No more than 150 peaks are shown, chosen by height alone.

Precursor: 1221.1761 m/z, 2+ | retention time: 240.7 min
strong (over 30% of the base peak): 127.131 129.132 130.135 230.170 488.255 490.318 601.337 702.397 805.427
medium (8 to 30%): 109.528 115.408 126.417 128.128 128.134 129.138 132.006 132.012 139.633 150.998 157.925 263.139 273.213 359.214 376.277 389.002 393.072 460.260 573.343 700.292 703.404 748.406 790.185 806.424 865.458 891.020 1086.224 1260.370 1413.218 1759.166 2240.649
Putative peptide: (tmt)-EEIFGPVLTVYVYPDNK(tmt) (confident, 99%)
Modified residues: a TMT 6/10/11-plex tag on the N-terminus and a TMT 6/10/11-plex tag on K17 | Calculated mass: 2440.3296 Da | Share of listed intensity explained: 77% | Backbone bonds with an ion: 9 of 16 | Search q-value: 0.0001 | Protein match: Multifunctional fusion protein (ALDH4A1, G1T970) | Residues: 493-509
Fragment assignments:
reporter ion	127.13
reporter ion	128.13
reporter ion	128.13
reporter ion	129.13
reporter ion	129.14
reporter ion	130.14
tag ion	230.17
internal-VY	263.14
b1	359.21
y1	376.28
a2	460.26
b2	488.26
y2	490.32
a3	573.34
b3	601.34
y4	702.40
y4 isotope	703.40
b4	748.41
b5	805.43
b5 isotope	806.42
y5	865.46

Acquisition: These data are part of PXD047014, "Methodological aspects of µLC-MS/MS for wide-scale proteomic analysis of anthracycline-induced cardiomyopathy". The sample derives from Oryctolagus cuniculus. The study tests whether microflow LC-MS/MS can replace nanoflow LC-MS/MS for deep TMT-based proteomics, applied to rabbit left ventricular myocardium from severe daunorubicin-induced cardiomyopathy. Three daunorubicin-treated and three saline control rabbits were TMT-labelled, pooled, and analysed after 1D or 2D (high-pH fractionation) separation. Conditions of this sample: strain: New Zealand White; material: left ventricular myocardium; tmt channels: daunorubicin-treated and saline control, 3 animals each. The peptides come from proteins digested with trypsin. The peptide ions were fragmented by HCD; the mass spectrometer was Q Exactive.